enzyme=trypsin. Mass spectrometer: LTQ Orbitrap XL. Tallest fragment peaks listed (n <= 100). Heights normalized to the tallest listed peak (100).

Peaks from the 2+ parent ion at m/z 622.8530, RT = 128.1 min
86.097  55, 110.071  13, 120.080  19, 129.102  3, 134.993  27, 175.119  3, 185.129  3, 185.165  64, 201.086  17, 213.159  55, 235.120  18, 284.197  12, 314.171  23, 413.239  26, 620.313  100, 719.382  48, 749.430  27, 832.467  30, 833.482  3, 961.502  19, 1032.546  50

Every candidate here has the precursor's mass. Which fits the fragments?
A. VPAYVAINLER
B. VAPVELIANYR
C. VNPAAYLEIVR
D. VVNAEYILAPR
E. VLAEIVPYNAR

Choose E, VLAEIVPYNAR. b and y ion matches: 1 for A, 2 for B, 1 for C, 1 for D and 9 for E.

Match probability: 99%
Marked peaks: 620.313 -> y5; 185.165 -> a2; 213.159 -> b2; 86.097 -> immonium L/I; 1032.546 -> y9; 719.382 -> y6; 832.467 -> y7; 413.239 -> b4; 314.171 -> internal-LAE; 961.502 -> y8; 201.086 -> internal-AE; 284.197 -> b3; 185.129 -> internal-LA; 175.119 -> y1